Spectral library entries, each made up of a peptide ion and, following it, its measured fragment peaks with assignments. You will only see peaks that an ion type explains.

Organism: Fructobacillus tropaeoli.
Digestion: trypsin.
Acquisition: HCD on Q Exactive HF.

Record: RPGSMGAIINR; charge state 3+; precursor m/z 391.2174
70.066	66	Imm-P
86.097	100	Imm-L/I
104.053	24	Imm-M
112.087	2	Imm-R-NH3
158.092	3	y1-NH3
175.119	9	y1
272.134	5	y2-NH3
289.161	11	y2
398.215	8	b4
402.246	29	y3
515.331	8	y4
586.273	7	b6
629.316	7	a7
643.386	4	y6
657.311	7	b7
Confidence in the match: 99%

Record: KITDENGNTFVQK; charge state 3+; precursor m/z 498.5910
72.081	42	Imm-V
74.061	27	y1++
84.045	28	Imm-E-H2O
84.081	100	Imm-K-NH3
86.097	51	Imm-L/I
87.056	58	Imm-N
88.040	10	Imm-D
101.071	21	Imm-Q
101.108	6	a1
102.055	24	Imm-E
120.081	42	Imm-F
129.103	98	y1-H2O
130.087	21	y1-NH3
147.113	37	y1
224.178	3	b2-H2O
225.160	3	b2-NH3
242.188	5	b2
257.162	14	y2-H2O
258.145	35	y2-NH3
273.122	4	GNT internal
275.172	22	y2
325.221	4	b3-H2O
343.233	9	b3
346.125	4	TDE internal
374.240	25	y3
458.262	12	b4
521.307	16	y4
587.303	8	b5
622.352	4	y5
701.355	4	b6
Confidence in the match: 99%

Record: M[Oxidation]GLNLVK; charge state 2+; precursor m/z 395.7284
72.081	65	Imm-V
84.081	32	Imm-K-NH3
86.097	100	Imm-L/I
87.056	3	Imm-N
129.102	27	y1-H2O
130.086	37	y1-NH3
141.066	3	b2-CH4SO
147.113	50	y1
177.069	3	a2
205.064	5	b2
228.172	2	y2-H2O
246.180	17	y2
254.149	5	b3-CH4SO
285.155	7	GLN internal
318.147	3	b3
327.203	2	NLV internal
359.266	2	y3
363.728	7	precursor-CH4SO++
368.192	8	b4-CH4SO
398.240	4	GLNL internal
415.164	4	b4-NH3
432.189	4	b4
456.283	3	y4-NH3
473.307	13	y4
481.277	22	b5-CH4SO
528.248	3	b5-NH3
545.269	3	b5
580.344	3	b6-CH4SO
643.411	6	y6
Confidence in the match: 99%

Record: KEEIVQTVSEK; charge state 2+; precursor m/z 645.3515
72.081	28	Imm-V
74.061	4	Imm-T
84.045	10	Imm-E-H2O
84.081	100	Imm-K-NH3
86.097	18	Imm-L/I
101.071	10	Imm-Q
101.108	13	a1
102.055	10	Imm-E
129.102	70	y1-H2O
130.086	9	y1-NH3
147.113	26	y1
240.135	20	b2-H2O
258.144	12	b2
276.155	6	y2
363.189	15	y3
369.179	4	b3-H2O
387.187	5	b3
563.298	6	y5
691.371	4	y6
790.439	4	y7
Confidence in the match: 99%